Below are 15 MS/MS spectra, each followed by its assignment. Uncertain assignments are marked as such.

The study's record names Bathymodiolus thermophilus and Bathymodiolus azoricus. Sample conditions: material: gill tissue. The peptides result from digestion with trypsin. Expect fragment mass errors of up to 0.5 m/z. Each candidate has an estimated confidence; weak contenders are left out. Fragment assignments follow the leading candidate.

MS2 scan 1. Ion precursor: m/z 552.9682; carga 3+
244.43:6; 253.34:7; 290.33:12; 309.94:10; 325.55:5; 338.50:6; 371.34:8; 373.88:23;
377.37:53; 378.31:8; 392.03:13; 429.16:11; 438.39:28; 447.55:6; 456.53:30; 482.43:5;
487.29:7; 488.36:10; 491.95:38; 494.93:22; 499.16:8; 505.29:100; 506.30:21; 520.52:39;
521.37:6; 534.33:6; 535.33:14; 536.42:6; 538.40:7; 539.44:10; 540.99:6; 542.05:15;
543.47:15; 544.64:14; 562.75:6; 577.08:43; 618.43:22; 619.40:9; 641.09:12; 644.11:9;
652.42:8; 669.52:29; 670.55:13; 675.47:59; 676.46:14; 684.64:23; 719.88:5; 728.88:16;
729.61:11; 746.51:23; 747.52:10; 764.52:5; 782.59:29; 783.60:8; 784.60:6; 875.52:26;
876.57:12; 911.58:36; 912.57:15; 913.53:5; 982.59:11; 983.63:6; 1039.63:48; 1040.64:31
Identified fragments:
290.33	y2 +DR
377.37	y3 +S
505.29	y4 +Q
253.34	y4++
618.43	y5 +I
309.94	y5++
675.47	y6 +G
338.50	y6++
746.51	y7 +A
373.88	y7++
875.52	y8 +E
438.39	y8++
494.93	y9++ +I
644.11	y12++ +GQL
728.88	y14++ +GL
371.34	b4
669.52	b7 +GQL
782.59	b8 +I
392.03	b8++
911.58	b9 +E
456.53	b9++
982.59	b10 +A
491.95	b10++
1039.63	b11 +G
520.52	b11++
577.08	b12++ +I
641.09	b13++ +Q
684.64	b14++ +S
487.29	y4-H2O
488.36	y4-NH3
538.40	b6-H2O
539.44	b6-NH3
652.42	b7-NH3
447.55	b9-H2O++
378.31	y3 M+1
506.30	y4 M+1
619.40	y5 M+1
670.55	b7 M+1
676.46	y6 M+1
747.52	y7 M+1
783.60	b8 M+1
876.57	y8 M+1
912.57	b9 M+1
983.63	b10 M+1
1040.64	b11 M+1
Candidate: ISGLGQLIEAGIQSDR 99%
Mods: none
Calculated mass: 1655.8842 Da
Error: -0.9 ppm
Cleavages seen: 10 of 15
Neutral mass: 1655.883 Da

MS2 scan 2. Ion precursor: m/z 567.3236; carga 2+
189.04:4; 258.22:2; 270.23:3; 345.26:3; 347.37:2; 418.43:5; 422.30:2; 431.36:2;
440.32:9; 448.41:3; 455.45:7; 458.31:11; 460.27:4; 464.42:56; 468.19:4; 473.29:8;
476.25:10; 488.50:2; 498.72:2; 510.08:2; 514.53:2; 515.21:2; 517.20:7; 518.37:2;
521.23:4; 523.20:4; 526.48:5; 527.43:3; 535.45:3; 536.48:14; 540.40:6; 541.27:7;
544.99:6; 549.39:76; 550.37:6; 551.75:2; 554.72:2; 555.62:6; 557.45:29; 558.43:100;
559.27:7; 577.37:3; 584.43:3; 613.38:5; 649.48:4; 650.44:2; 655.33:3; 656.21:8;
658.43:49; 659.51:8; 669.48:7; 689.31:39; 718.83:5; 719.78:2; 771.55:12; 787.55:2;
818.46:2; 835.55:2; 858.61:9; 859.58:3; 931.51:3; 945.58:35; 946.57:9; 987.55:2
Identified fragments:
347.37	y3 +SLK
460.27	y4 +L
557.45	y5 +P
658.43	y6 +T
771.55	y7 +L
858.61	y8 +S
945.58	y9 +S
473.29	y9++
189.04	b2 +TS
476.25	b5 +SSL
577.37	b6 +T
787.55	b8 +PL
987.55	b10 +SL
540.40	y5-NH3
464.42	y9-H2O++
258.22	b3-H2O
345.26	b4-H2O
458.31	b5-H2O
558.43	precursor-H2O++
659.51	y6 M+1
859.58	y8 M+1
946.57	y9 M+1
Candidate: TSSSLTPLSLK 99%
Mods: none
Calculated mass: 1132.6340 Da
Error: -1.2 ppm
Cleavages seen: 8 of 10
Neutral mass: 1132.633 Da

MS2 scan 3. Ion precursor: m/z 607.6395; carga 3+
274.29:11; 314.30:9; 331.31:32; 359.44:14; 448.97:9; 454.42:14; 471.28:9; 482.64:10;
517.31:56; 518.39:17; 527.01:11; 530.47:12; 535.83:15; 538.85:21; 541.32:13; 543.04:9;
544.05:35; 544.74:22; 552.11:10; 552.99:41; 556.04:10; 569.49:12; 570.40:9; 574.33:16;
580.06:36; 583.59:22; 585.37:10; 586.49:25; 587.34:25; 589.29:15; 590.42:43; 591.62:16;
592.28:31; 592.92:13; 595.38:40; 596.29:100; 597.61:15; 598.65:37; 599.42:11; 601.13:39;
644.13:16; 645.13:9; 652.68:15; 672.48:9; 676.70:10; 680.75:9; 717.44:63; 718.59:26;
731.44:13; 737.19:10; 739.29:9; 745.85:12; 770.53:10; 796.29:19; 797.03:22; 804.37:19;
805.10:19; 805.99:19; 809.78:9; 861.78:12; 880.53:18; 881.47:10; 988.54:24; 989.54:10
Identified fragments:
274.29	y2 +VR
331.31	y3 +G
517.31	y4 +W
717.44	y6 +LS
359.44	y6++
880.53	y7 +Y
583.59	y10++ +NGN
804.37	y14++
861.78	y15++ +N
585.37	b5
770.53	b7 +AN
552.99	b10++ +GNY
745.85	b13++ +LSW
587.34	y5-NH3
314.30	a3 or y3-NH3
471.28	b4 or b9++
518.39	y4 M+1
718.59	y6 M+1
881.47	y7 M+1
Candidate: VNKENANGNYLSWGVR 70% or VNKENANGNYISWGVR 30%
The I/L forms fit the peaks equally well.
Neutral mass: 1819.897 Da

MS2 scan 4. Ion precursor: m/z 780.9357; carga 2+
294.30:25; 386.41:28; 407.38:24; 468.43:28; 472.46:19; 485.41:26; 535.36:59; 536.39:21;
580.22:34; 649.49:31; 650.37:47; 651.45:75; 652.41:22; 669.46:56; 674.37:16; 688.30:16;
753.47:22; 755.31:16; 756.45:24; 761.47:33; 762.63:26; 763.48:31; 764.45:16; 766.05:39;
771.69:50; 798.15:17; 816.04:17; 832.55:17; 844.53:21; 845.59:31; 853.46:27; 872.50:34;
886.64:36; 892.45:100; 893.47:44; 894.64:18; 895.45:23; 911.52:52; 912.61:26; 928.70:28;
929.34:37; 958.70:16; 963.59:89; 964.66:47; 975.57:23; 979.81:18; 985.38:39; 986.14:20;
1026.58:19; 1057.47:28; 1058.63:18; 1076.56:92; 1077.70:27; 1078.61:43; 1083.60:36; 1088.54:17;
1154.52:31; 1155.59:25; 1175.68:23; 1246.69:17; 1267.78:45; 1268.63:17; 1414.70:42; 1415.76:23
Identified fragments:
294.30	y2 +FK
407.38	y3 +I
535.36	y5 +GA
650.37	y6 +D
892.45	y8 +LE
963.59	y9 +A
1076.56	y10 +L
1175.68	y11 +V
1246.69	y12 +A
485.41	b5
669.46	b7 +LA
911.52	b9 +LE
1026.58	b10 +D
1083.60	b11 +G
1154.52	b12 +A
1267.78	b13 +I
1414.70	b14 +F
651.45	b7-H2O
771.69	precursor-H2O++
536.39	y5 M+1
893.47	y8 M+1
912.61	b9 M+1
964.66	y9 M+1
1077.70	y10 M+1
1155.59	b12 M+1
1268.63	b13 M+1
1415.76	b14 M+1
Candidate: SQVAVLALEDGAIFK 99%
Mods: none
Calculated mass: 1559.8559 Da
Error: +0.6 ppm
Cleavages seen: 11 of 14
Neutral mass: 1559.857 Da

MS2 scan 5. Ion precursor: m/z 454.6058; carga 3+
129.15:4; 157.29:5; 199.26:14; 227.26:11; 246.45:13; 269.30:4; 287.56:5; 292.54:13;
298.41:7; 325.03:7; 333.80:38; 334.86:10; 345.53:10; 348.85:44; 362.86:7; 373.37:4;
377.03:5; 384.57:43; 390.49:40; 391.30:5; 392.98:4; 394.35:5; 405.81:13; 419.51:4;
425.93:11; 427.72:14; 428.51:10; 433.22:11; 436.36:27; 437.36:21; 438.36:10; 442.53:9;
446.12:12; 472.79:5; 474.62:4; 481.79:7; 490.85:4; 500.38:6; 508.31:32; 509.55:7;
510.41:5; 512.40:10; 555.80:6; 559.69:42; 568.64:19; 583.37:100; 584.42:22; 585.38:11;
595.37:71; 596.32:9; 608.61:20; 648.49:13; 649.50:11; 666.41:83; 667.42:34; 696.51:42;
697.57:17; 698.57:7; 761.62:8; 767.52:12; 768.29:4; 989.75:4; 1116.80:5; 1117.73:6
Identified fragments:
508.31	y4
595.37	y5 +S
298.41	y5++
666.41	y6 +A
333.80	y6++
390.49	y7++ +L
425.93	y8++ +A
568.64	y11++ +GVE
227.26	b2 +LL
512.40	b5 +GVE
583.37	b6 +A
292.54	b6++
696.51	b7 +L
348.85	b7++
767.52	b8 +A
384.57	b8++
427.72	b9++ +S
1116.80	b11 +YV
608.61	b12++ +V
129.15	y1-H2O
1117.73	y11-H2O
500.38	b10-H2O++
199.26	a2
584.42	b6 M+1
596.32	y5 M+1
667.42	y6 M+1
697.57	b7 M+1
Candidate: LLGVEALASYVVK 99%
Mods: none
Calculated mass: 1360.7966 Da
Error: -0.8 ppm
Cleavages seen: 8 of 12
Neutral mass: 1360.796 Da

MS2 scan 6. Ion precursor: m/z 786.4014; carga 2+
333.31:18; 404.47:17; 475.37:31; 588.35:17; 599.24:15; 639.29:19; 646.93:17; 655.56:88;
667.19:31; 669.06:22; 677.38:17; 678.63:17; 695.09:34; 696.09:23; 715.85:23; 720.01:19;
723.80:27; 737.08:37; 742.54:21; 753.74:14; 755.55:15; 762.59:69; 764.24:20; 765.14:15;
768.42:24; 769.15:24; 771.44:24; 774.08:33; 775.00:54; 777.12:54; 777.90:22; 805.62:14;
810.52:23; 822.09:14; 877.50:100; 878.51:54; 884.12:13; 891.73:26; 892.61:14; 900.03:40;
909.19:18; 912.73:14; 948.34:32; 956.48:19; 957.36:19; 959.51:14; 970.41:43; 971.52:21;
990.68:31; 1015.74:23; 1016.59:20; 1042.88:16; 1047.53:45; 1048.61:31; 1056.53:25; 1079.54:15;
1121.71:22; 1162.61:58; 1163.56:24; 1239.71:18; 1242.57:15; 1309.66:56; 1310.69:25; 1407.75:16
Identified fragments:
333.31	y3 +SVK
404.47	y4 +A
475.37	y5 +A
588.35	y6 +I
762.59	y8 +SS
877.50	y9 +D
990.68	y10 +L
1047.53	y11 +G
1162.61	y12 +D
1309.66	y13 +F
655.56	y13++
737.08	y14++ +Y
810.52	b7
1239.71	b12
677.38	b6-H2O
1079.54	b10-H2O
1407.75	b14-H2O
777.12	precursor-H2O++
878.51	y9 M+1
1048.61	y11 M+1
1163.56	y12 M+1
1310.69	y13 M+1
Candidate: VYFDGLDSSIAASVK 99%
Mods: none
Calculated mass: 1570.7879 Da
Error: +0.2 ppm
Cleavages seen: 11 of 14
Neutral mass: 1570.788 Da

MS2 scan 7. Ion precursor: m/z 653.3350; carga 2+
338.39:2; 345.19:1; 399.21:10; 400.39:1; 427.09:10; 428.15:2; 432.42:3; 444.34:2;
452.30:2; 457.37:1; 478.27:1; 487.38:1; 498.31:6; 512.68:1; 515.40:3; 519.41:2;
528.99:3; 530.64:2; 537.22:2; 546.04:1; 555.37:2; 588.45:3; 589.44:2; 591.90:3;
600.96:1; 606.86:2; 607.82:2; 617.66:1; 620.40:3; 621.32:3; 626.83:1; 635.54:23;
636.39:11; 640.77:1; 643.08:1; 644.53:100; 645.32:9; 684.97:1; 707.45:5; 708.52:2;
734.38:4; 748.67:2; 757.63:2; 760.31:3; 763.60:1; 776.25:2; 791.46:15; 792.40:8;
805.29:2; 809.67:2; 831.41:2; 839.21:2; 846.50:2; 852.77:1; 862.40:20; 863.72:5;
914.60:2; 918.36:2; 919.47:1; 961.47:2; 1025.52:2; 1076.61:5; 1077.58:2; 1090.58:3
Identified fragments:
432.42	y4
620.40	y6 +TS
734.38	y7 +N
791.46	y8 +G
862.40	y9 +A
1076.61	y11 +DV
444.34	b4
515.40	b5 +A
427.09	b4-NH3
498.31	b5-NH3
644.53	precursor-H2O++
428.15	b4-NH3 M+1
792.40	y8 M+1
1077.58	y11 M+1
Candidate: QTDVAGNTSSVVK 99%
Mods: none
Calculated mass: 1304.6572 Da
Error: -1.3 ppm
Cleavages seen: 6 of 12
Neutral mass: 1304.655 Da

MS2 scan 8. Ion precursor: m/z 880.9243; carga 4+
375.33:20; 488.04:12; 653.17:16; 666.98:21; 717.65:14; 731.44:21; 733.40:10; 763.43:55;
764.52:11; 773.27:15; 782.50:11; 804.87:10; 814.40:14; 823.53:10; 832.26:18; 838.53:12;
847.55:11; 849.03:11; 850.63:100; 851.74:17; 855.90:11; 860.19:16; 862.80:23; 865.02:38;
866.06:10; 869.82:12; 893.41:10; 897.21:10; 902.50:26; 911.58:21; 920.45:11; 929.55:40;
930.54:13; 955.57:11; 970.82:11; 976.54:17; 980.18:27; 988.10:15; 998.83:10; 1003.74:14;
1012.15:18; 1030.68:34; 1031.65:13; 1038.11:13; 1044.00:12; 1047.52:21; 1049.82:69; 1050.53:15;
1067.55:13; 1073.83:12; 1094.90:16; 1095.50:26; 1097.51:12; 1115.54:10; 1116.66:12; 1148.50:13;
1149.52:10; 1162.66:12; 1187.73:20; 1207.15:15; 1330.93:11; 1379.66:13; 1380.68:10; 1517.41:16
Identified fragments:
375.33	y3 +AER
763.43	y7
1148.50	y11
850.63	y17++
929.55	y19++ +TG
980.18	y20++ +T
1030.68	y21++ +T
976.54	b9
1162.66	b11 +AD
666.98	b13++ +GI
731.44	b14++ +E
911.58	b18++
1379.66	b28++
1517.41	b31++ +GM[Oxidation]A
902.50	b18-H2O++
1047.52	b10 or y10
764.52	y7 M+1
1149.52	y11 M+1
Candidate: TAGHPEYGYADGIETTTGPLGQGVTNAVGM[Oxidation]AIAER 90%
Mods: oxidation on M30
Calculated mass: 3519.6576 Da
Error: +3.0 ppm
Cleavages seen: 11 of 34
Neutral mass: 3519.668 Da

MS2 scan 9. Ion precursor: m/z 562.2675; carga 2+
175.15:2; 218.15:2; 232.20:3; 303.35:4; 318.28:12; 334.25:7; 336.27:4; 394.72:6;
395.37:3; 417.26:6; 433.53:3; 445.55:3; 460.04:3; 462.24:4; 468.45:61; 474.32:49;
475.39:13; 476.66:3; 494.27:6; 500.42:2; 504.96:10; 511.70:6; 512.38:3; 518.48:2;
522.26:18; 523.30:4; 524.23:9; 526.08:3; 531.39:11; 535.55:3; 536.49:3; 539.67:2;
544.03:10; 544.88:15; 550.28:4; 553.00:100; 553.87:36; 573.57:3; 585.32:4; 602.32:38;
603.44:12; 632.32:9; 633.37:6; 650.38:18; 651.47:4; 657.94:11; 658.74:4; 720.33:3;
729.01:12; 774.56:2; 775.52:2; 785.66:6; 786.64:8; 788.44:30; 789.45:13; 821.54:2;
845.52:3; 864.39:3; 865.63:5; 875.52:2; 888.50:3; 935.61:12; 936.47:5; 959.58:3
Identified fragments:
175.15	y1 +R
232.20	y2 +G
303.35	y3 +A
417.26	y4 +N
474.32	y5 +G
602.32	y6 +Q
788.44	y7 +W
394.72	y7++
935.61	y8 +F
468.45	y8++
336.27	b3 +TSF
522.26	b4 +W
650.38	b5 +Q
821.54	b7 +GN
585.32	y6-NH3
318.28	b3-H2O
632.32	b5-H2O
494.27	a4
553.00	precursor-H2O++
475.39	y5 M+1
523.30	b4 M+1
603.44	y6 M+1
651.47	b5 M+1
789.45	y7 M+1
936.47	y8 M+1
Candidate: TSFWQGNAGR 99%
Mods: none
Calculated mass: 1122.5207 Da
Error: -0.2 ppm
Cleavages seen: 8 of 9
Neutral mass: 1122.520 Da

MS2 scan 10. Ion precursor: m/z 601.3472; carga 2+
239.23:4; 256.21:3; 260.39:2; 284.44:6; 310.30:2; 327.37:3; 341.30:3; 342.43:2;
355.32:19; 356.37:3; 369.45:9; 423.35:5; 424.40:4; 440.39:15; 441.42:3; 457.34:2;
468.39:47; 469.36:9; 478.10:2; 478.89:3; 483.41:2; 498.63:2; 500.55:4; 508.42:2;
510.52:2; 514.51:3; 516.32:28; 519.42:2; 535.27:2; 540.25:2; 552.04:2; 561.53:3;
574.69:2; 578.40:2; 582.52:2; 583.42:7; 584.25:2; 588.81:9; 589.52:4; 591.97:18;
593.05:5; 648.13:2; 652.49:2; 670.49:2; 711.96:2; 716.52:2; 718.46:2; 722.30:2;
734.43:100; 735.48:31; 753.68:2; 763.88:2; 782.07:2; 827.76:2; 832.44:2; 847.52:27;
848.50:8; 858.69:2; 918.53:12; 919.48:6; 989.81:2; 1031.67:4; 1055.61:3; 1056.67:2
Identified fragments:
260.39	y2 +IK
734.43	y6
847.52	y7 +L
918.53	y8 +A
1031.67	y9 +L
516.32	y9++
552.04	y10++ +A
355.32	b4
468.39	b5 +L
1055.61	b10
256.21	a3
327.37	a4
440.39	a5
356.37	b4 M+1
469.36	b5 M+1
735.48	y6 M+1
848.50	y7 M+1
919.48	y8 M+1
1056.67	b10 M+1
Candidate: VALALPEM[Oxidation]TIK 99%
Mods: oxidation on M8
Calculated mass: 1200.6788 Da
Error: +0.9 ppm
Cleavages seen: 7 of 10
Neutral mass: 1200.680 Da

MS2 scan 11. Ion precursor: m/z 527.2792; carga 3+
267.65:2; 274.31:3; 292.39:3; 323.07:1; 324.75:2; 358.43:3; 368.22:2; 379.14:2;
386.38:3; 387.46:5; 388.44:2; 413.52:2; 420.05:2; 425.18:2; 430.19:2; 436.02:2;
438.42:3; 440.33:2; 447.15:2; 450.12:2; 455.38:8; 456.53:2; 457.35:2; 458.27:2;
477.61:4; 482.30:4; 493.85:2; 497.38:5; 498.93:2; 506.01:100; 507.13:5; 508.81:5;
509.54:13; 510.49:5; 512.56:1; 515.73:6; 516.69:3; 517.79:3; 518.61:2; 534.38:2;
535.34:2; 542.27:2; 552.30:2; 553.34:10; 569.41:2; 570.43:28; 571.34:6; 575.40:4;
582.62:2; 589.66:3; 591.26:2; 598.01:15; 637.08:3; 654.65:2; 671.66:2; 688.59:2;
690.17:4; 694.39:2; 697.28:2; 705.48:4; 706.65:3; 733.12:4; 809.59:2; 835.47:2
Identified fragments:
274.31	y2 +VR
387.46	y3 +L
705.48	y6 +GNF
455.38	y8++ +GF
506.01	y9++ +T
598.01	y11++ +AI
386.38	b4
457.35	b5 +A
570.43	b6 +I
553.34	b6-NH3 or y10-H2O++
388.44	y3 M+1
571.34	b6 M+1
Candidate: GDNVAITGFGNFLVR 99%
Mods: none
Calculated mass: 1578.8154 Da
Error: +0.2 ppm
Cleavages seen: 7 of 14
Neutral mass: 1578.816 Da

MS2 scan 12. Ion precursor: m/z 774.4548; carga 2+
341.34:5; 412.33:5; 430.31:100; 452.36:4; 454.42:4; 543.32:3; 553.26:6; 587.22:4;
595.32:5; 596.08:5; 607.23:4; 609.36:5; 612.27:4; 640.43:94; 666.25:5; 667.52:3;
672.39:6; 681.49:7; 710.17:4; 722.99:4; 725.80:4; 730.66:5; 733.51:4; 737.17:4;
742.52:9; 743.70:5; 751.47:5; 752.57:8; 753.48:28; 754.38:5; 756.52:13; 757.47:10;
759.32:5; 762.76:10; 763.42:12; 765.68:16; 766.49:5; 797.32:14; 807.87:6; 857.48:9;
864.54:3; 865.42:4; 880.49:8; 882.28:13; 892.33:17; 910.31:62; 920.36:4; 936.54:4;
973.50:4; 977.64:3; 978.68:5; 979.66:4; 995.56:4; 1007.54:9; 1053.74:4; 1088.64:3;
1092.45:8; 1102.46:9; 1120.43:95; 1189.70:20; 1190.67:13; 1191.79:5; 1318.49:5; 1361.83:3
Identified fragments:
553.26	y5
666.25	y6 +I
892.33	y8 +LI
1092.45	y10 +LS
1189.70	y11 +P
595.32	y11++
882.28	b9
995.56	b10 +I
1190.67	y11 M+1
Candidate: SVTAPLSLIITAFSK 99%
Mods: none
Calculated mass: 1546.8970 Da
Error: -1.3 ppm
Cleavages seen: 5 of 14
Neutral mass: 1546.895 Da

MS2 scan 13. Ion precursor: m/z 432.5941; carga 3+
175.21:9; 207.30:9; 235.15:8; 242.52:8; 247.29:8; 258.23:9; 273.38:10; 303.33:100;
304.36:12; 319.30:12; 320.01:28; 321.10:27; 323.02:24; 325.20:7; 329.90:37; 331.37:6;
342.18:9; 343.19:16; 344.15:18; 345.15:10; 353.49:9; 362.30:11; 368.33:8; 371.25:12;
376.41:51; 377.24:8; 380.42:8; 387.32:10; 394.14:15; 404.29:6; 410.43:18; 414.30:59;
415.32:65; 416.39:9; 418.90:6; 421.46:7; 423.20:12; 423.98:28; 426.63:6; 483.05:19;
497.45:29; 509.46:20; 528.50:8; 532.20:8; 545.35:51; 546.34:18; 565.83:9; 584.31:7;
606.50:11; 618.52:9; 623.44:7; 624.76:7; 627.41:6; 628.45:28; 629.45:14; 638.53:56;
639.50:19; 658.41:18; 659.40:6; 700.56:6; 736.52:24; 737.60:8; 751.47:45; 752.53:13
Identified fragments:
175.21	y1 +R
303.33	y2 +Q
545.35	y4 +LE
658.41	y5 +I
329.90	y5++
584.31	y10++
410.43	b4
509.46	b5 +V
638.53	b6 +E
320.01	b6++
751.47	b7 +I
376.41	b7++
497.45	b9++ +LE
415.32	y3-NH3
416.39	y3-NH3 M+1
546.34	y4 M+1
639.50	b6 M+1
659.40	y5 M+1
752.53	b7 M+1
Candidate: KLPAVEILEQR 99%
Mods: none
Calculated mass: 1294.7609 Da
Error: -0.3 ppm
Cleavages seen: 7 of 10
Neutral mass: 1294.760 Da

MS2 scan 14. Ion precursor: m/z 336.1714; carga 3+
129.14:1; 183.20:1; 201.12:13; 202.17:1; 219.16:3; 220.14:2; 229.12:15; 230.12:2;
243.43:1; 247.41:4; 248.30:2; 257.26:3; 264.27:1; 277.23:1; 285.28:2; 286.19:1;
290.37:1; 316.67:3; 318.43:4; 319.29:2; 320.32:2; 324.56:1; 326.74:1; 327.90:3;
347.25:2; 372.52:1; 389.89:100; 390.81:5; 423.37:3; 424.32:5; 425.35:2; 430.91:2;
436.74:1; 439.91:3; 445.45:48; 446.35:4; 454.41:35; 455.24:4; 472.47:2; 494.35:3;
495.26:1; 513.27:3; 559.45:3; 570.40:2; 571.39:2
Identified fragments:
347.25	y3 +AEK
494.35	y4 +F
389.89	y6++ +FH
454.41	y7++ +E
229.12	b2 +VE
513.27	b4 +FH
257.26	b4++
445.45	y7-H2O++
201.12	a2
495.26	y4 M+1
Candidate: VEFHFAEK 98%
Mods: none
Calculated mass: 1005.4920 Da
Error: +0.4 ppm
Cleavages seen: 4 of 7
Neutral mass: 1005.492 Da

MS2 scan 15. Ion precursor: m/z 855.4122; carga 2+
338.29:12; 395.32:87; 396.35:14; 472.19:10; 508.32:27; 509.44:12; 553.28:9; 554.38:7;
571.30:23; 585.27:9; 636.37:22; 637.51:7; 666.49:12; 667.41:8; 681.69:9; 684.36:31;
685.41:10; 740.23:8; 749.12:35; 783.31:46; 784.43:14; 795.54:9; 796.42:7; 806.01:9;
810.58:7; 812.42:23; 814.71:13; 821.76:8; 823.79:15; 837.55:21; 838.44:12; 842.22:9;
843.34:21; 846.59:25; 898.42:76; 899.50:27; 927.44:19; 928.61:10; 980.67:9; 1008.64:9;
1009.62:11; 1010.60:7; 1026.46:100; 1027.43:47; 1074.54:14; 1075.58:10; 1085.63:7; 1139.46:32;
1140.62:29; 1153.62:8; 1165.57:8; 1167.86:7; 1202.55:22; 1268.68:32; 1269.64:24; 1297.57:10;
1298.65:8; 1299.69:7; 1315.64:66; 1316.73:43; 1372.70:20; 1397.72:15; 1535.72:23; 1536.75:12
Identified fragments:
338.29	y2 +YR
395.32	y3 +G
508.32	y4 +I
636.37	y5 +Q
783.31	y6 +M[Oxidation]
898.42	y7 +D
1026.46	y8 +Q
1139.46	y9 +I
1268.68	y10 +E
1397.72	y11 +E
749.12	y12++ +V
806.01	y13++ +N
571.30	b5
684.36	b6 +I
812.42	b7 +Q
927.44	b8 +D
1074.54	b9 +M[Oxidation]
1202.55	b10 +Q
1315.64	b11 +I
1372.70	b12 +G
1535.72	b13 +Y
553.28	b5-H2O
666.49	b6-H2O
1297.57	b11-H2O
846.59	precursor-H2O++
396.35	y3 M+1
509.44	y4 M+1
637.51	y5 M+1
685.41	b6 M+1
784.43	y6 M+1
899.50	y7 M+1
928.61	b8 M+1
1027.43	y8 M+1
1075.58	b9 M+1
1140.62	y9 M+1
1269.64	y10 M+1
1316.73	b11 M+1
1536.75	b13 M+1
Candidate: VNVEEIQDM[Oxidation]QIGYR 99%
Mods: oxidation on M9
Calculated mass: 1708.8090 Da
Error: +0.5 ppm
Cleavages seen: 13 of 13
Neutral mass: 1708.810 Da